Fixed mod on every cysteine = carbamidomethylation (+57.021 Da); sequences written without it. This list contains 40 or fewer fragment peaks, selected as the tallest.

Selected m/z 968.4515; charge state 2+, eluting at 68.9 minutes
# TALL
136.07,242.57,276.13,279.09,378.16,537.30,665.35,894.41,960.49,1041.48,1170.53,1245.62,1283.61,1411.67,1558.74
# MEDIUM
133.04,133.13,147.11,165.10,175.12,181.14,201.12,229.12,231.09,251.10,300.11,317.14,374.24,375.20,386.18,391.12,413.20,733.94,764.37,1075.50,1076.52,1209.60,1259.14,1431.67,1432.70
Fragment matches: 147.11 [y_1 +K], 374.24 [y_3 +NI], 537.30 [y_4 +Y], 665.35 [y_6 +GA], 894.41 [y_8 +ND], 1041.48 [y_9 +F], 1170.53 [y_10 +E], 1283.61 [y_11 +L], 1411.67 [y_12 +Q], 1558.74 [y_13 +F], 279.09 [b_2 +YD], 378.16 [b_3 +V], 251.10 [a_2], 276.13 [int(FQ)], 375.20 [int(VFQ)], 136.07 [Imm-Y]
Possible sequences: {"YDVFQLEFNDGAYNIK": 0.99}
PTMs: none | Theoretical neutral mass: 1934.9050 Da | Precursor error: -8.6 ppm | Bond coverage: 11 of 15 | Source protein: Fascin (FSCN1, Q16658) | Neutral mass: 1934.888 Da

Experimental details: The sample under study is from Homo sapiens. Sample details: strain: HCA2-hTert; material: primary fibroblasts; genotype: wild type; treatment: heavy SILAC labeling (13C6 Arg, 13C6 Lys); time: 4 days of labeling; medium: SILAC MEM with 15% dialyzed FBS; setting: confluent quiescent culture; fraction: 5. The peptide ions were fragmented by HCD.